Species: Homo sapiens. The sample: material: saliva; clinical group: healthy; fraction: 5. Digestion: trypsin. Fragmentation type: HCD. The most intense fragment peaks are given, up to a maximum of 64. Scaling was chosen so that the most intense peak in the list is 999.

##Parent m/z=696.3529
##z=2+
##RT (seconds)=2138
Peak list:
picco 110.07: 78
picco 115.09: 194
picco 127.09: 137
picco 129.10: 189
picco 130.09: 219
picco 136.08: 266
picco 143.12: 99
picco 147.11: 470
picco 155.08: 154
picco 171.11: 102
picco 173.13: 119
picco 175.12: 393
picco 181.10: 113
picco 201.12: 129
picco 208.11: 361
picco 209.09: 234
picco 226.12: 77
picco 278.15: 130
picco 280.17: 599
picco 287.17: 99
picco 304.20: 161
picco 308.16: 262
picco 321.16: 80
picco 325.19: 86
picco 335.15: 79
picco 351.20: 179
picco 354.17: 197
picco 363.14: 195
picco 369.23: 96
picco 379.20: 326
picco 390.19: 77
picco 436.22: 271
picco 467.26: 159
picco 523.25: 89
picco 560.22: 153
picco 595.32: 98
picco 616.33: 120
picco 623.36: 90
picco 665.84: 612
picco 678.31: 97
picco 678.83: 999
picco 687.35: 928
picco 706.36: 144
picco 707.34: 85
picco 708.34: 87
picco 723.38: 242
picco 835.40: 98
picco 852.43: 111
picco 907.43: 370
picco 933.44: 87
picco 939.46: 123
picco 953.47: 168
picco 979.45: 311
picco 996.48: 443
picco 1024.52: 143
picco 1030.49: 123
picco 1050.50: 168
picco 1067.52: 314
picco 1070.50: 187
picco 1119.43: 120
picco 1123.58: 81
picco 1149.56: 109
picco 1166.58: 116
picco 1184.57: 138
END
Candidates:
1. QPVAGSEGAQYR[Deamidated]K | 90%
2. QPVAGSEGAQ[Deamidated]YRK | 10%
PTMs: citrullination on R12
Molecular formula: C59H94N18O21
Mass error: +5.1 ppm
Intensity explained: 56%
Cleavages seen: 10 of 12
Organism: Homo sapiens
Order taken from the database: Q1-P2, G8-A9
Annotated peaks, assuming the first: 129.10 -> y1-H2O, 130.09 -> y1-NH3, 136.08 -> Imm-Y, 143.12 -> int(VA-CO), 147.11 -> y1, 171.11 -> int(VA), 208.11 -> b2-H2O, 209.09 -> b2-NH3, 226.12 -> b2, 287.17 -> y2-NH3, 304.20 -> y2, 308.16 -> b3-NH3, 321.16 -> int(YR[Deamidated]), 325.19 -> b3, 379.20 -> b4-NH3, 436.22 -> b5-NH3, 467.26 -> y3, 523.25 -> b6-NH3, 595.32 -> y4, 687.35 -> prec-H2O++, 706.36 -> y6-NH3, 708.34 -> b8-H2O, 723.38 -> y6, 835.40 -> y7-NH3, 852.43 -> y7, 907.43 -> b10-H2O, 939.46 -> y8, 979.45 -> y9-NH3, 996.48 -> y9, 1050.50 -> y10-NH3, 1067.52 -> y10, 1070.50 -> b11-H2O, 1149.56 -> y11-NH3, 1166.58 -> y11